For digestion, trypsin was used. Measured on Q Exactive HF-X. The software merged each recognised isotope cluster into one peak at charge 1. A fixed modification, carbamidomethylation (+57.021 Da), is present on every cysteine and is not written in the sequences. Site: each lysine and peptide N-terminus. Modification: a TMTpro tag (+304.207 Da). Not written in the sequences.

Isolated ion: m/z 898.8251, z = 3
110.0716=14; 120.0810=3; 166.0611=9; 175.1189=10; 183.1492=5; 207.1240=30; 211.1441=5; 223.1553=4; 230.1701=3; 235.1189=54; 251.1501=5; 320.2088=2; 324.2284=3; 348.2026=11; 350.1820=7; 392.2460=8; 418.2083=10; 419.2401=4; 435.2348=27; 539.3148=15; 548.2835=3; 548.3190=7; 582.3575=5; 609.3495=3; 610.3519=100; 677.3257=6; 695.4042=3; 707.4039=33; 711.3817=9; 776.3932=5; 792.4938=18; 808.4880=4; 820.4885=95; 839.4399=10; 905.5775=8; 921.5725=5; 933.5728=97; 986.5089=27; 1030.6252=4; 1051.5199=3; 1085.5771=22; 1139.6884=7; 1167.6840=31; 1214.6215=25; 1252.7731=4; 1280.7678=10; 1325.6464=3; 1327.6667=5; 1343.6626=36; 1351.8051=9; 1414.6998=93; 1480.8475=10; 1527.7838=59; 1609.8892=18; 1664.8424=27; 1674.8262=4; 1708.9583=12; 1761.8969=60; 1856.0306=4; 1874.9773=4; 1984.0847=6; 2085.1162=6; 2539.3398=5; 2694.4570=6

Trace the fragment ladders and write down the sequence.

Neutral precursor mass: 2693.453 Da, from m/z 898.8251 at charge 3+.

y series (read from the C-terminus; start 19.018, water plus a proton):
y1 175.1189: +156.1011 = R
y3 435.2348: +260.1159 = possibly L/I + M(+15.99), or P + Y
y4 548.3190: +113.0842 = L/I
y5 711.3817: +163.0627 = Y
y6 839.4399: +128.0582 = Q
y7 986.5089: +147.0690 = F
y8 1085.5771: +99.0682 = V
y9 1214.6215: +129.0444 = E
y10 1343.6626: +129.0411 = E
y11 1414.6998: +71.0372 = A
y12 1527.7838: +113.0840 = L/I
y13 1664.8424: +137.0586 = H
y14 1761.8969: +97.0545 = P
y15 1874.9773: +113.0804 = L/I
y17 2085.1162: +210.1389 = possibly L/I + P
From the last y ion to the whole peptide (MH+): 609.34 = a gap that this step does not resolve

Series: b; read from: N-terminus; start: a proton (1.007):
b1 392.2460: +391.2387 = S with the terminal +304.21
b2 539.3148: +147.0688 = F
b3 610.3519: +71.0371 = A
b4 707.4039: +97.0520 = P
b5 820.4885: +113.0846 = L/I
b6 933.5728: +113.0843 = L/I
b7 1030.6252: +97.0524 = P
b8 1167.6840: +137.0588 = H
b9 1280.7678: +113.0838 = L/I
b10 1351.8051: +71.0373 = A
b11 1480.8475: +129.0424 = E
b12 1609.8892: +129.0417 = E
b13 1708.9583: +99.0691 = V
b14 1856.0306: +147.0723 = F
b15 1984.0847: +128.0541 = Q

From these steps alone: SFAPLLPHLAEEVFQYL[260.1159]R. Any L could be I.

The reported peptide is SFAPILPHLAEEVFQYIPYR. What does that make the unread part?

The gap of 260.1159 is PY, calculated 260.116.
Total: 2693.454 Da calculated, 2693.453 Da from the precursor.

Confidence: 0.99
Annotation: 110.0716 imm. H; 120.0810 imm. F; 175.1189 y1; 183.1492 internal-PI-CO; 207.1240 internal-PH-CO; 211.1441 internal-PI; 223.1553 internal-HL-CO; 235.1189 internal-PH; 251.1501 internal-HL; 324.2284 internal-PIL; 348.2026 internal-LPH; 392.2460 b1; 418.2083 y3-NH3; 419.2401 internal-PHLA; 435.2348 y3; 539.3148 b2; 548.2835 internal-PHLAE; 548.3190 y4; 582.3575 a3; 610.3519 b3; 677.3257 internal-PHLAEE; 707.4039 b4; 711.3817 y5; 792.4938 a5; 820.4885 b5; 839.4399 y6; 905.5775 a6; 933.5728 b6; 986.5089 y7; 1030.6252 b7; 1085.5771 y8; 1139.6884 a8; 1167.6840 b8; 1214.6215 y9; 1252.7731 a9; 1280.7678 b9; 1325.6464 y10-H2O; 1343.6626 y10; 1351.8051 b10; 1414.6998 y11; 1480.8475 b11; 1527.7838 y12; 1609.8892 b12; 1664.8424 y13; 1708.9583 b13; 1761.8969 y14; 1856.0306 b14; 1874.9773 y15; 1984.0847 b15; 2085.1162 y17; 2694.4570 precursor